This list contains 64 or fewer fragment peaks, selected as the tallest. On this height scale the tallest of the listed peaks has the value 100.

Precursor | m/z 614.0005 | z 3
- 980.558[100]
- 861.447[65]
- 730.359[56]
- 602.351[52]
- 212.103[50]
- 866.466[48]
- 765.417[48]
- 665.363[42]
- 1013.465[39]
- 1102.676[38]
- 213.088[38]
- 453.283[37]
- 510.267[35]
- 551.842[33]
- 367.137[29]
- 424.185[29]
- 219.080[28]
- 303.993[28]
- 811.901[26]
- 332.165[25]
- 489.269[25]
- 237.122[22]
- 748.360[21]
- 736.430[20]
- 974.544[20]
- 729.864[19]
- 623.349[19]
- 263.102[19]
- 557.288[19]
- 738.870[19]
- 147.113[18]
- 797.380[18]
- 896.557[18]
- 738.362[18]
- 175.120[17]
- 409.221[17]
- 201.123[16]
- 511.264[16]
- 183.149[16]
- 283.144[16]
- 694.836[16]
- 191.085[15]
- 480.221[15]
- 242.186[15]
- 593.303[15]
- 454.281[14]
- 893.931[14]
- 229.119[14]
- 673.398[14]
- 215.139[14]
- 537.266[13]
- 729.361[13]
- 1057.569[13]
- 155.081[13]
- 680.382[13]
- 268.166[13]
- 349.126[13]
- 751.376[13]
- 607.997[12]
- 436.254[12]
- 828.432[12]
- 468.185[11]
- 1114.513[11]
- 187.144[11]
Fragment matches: 147.11 y1+ +K; 489.27 y4+ +DQV; 602.35 y5+ +L; 765.42 y6+ +Y; 866.47 y7+ +T; 861.45 b8+; 974.54 b9+ +L; 1057.57 b10-H2O+; 183.15 a2+; 608.00 parent-H2O+++
Top candidate: LPVHVEDALTYLDQVK
Assignment confidence: strong, 90%
Elemental formula: C84H134N20O26 | Calculated monoisotopic mass: 1838.9778 Da | Matched intensity: 21% | Cleavages seen: 6 of 15 | Source protein: Paired amphipathic helix protein Sin3b (SIN3B, E1BGW5) | Neutral mass: 1838.980 Da | Order taken from the database: L1-A8, D13-V15

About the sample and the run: Species of origin: Bos taurus. Holstein bull calves were fed a high or moderate plane of nutrition for the first 12 weeks of life. Testes parenchyma proteomes were compared to see how early life nutrition affects testicular development. Experimental condition: material: testes parenchyma. For digestion, trypsin was used. Measured on Q Exactive (HCD).